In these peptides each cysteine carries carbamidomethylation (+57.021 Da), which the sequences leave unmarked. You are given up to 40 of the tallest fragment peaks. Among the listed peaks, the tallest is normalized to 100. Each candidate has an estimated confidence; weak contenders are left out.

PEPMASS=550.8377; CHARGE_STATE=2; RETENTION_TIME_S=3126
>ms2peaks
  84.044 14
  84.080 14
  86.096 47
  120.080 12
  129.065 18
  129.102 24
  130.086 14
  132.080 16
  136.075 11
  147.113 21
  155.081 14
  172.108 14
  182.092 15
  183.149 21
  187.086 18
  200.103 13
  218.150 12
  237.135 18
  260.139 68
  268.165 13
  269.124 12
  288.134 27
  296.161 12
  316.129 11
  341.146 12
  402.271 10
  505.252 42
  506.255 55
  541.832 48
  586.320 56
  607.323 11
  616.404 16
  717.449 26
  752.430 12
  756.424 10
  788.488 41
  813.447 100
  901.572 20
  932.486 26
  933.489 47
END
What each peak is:
147.113 y1
218.150 y2
402.271 y4
616.404 y6
717.449 y7
788.488 y8
901.572 y9
200.103 b2
586.320 b6
129.102 y1-H2O
130.086 y1-NH3
182.092 b2-H2O
296.161 b3-NH3
752.430 b8-H2O
172.108 a2
541.832 precursor-H2O++
84.044 Q-NH3 immonium
84.080 K-NH3 immonium
86.096 L/I immonium
Candidate: QAIATTIALAK, probability 99%
Formula: C49H89N13O15
Monoisotopic mass: 1099.6601 Da
Error: +0.7 ppm
Explained intensity: 43%
Bond coverage: 8 of 10
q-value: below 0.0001
Taxon: Pisum sativum
Observed mass: 1099.661 Da

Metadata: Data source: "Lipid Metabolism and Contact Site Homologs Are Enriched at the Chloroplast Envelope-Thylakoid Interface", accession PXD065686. The analysed material came from Lathyrus oleraceus. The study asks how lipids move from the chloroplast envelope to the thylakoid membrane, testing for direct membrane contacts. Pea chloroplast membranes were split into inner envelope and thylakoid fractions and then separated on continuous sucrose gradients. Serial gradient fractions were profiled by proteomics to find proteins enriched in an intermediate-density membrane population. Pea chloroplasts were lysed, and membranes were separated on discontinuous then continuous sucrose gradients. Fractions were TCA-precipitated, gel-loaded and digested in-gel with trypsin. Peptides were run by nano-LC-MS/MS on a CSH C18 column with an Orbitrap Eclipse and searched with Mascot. The sample: material: chloroplast membrane fraction; extract: sucrose gradient membrane fraction, in-gel tryptic digest. Peptides were produced with trypsin as the protease. Which instrument? Orbitrap Eclipse.